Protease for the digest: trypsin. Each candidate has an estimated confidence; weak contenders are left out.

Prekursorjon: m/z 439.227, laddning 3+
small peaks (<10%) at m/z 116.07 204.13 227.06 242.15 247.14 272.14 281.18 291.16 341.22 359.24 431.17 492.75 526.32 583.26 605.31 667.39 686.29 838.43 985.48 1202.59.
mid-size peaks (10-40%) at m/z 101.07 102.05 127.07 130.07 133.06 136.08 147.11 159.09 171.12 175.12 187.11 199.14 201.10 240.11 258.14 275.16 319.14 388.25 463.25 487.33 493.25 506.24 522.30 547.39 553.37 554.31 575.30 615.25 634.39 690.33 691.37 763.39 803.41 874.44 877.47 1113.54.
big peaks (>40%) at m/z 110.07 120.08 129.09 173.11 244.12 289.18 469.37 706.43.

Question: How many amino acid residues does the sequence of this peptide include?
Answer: 12 residues in total.

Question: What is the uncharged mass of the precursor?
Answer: A neutral mass of 1314.659 Da follows from (m/z − 1.00728) × 3.

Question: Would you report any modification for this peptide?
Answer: No modifications to list.

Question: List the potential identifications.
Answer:
1. LAEQALDHFSGK	almost certain, 99%

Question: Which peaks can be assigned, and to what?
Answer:
101.07 imm(Q)
110.07 imm(H)
120.08 imm(F)
187.11 y2-17
204.13 y2
291.16 y3
492.75 y9-18^2
493.25 y9-17^2
575.30 y5
690.33 y6
803.41 y7
874.44 y8
985.48 y9-17
1113.54 y10-18
1202.59 y11

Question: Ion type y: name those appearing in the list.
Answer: y2, y3, y5, y6, y7, y8 and y11.

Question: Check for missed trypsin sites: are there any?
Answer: None present.

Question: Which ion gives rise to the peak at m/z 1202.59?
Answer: Peak at m/z 1202.59, assigned y11: the last 11 residues (AEQALDHFSGK), charge 1+.